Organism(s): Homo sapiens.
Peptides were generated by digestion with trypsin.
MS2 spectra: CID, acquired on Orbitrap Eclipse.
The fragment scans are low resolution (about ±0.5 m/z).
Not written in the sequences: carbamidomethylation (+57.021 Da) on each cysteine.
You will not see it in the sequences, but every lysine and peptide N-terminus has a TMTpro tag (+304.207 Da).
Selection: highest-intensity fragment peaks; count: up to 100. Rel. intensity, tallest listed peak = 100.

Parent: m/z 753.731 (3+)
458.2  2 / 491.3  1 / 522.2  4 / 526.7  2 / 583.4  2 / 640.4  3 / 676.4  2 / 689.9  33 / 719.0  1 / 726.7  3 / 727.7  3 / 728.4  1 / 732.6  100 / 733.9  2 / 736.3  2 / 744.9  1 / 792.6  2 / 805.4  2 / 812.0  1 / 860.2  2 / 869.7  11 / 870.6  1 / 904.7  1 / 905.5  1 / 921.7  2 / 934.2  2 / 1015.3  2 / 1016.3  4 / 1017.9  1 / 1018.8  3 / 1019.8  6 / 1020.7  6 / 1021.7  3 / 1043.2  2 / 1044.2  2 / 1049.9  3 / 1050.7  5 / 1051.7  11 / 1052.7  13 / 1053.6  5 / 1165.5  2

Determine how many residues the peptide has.
14 residues long.

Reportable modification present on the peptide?
Affirmative: oxidation on M12.

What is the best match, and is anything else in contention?
LEEEGQSLKDEM[Oxidation]AR
Reliability: 99%
Other contenders: none

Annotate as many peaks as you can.
522.2 = y4, 869.7 = b10^2, 934.2 = b11^2, 1043.2 = b13^2, 1051.7 = y6-H2O, 1052.7 = y6-NH3, 1053.6 = y6-NH3 13C

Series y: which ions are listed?
y4.

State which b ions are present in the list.
b10, b11 and b13.